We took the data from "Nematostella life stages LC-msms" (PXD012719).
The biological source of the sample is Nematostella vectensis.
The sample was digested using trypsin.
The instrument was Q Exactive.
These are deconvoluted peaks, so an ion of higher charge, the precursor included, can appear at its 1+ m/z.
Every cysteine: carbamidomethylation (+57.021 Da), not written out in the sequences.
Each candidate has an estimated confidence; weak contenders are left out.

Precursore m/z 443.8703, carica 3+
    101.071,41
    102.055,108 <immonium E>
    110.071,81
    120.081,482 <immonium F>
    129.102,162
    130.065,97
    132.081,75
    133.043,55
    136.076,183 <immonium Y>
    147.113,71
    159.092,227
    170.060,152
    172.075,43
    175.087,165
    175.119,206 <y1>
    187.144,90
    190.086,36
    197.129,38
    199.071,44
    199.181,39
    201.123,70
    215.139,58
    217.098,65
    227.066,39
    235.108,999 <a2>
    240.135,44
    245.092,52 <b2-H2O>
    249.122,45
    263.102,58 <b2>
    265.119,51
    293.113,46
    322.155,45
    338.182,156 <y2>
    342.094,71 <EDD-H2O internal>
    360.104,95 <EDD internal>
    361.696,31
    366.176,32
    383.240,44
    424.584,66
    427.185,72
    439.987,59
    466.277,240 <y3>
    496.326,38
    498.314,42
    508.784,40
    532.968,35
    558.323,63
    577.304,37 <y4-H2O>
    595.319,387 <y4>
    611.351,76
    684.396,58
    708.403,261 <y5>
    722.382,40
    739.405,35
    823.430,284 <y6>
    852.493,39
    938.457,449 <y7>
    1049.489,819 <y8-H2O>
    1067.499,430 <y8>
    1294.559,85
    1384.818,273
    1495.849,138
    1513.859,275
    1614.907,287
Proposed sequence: DFEDDIEKYR
Confidence in the match: firm
Mods: none; Mass error: +0.5 ppm; Intensity explained: 59%; Species: Nematostella vectensis; Observed mass: 1328.589 Da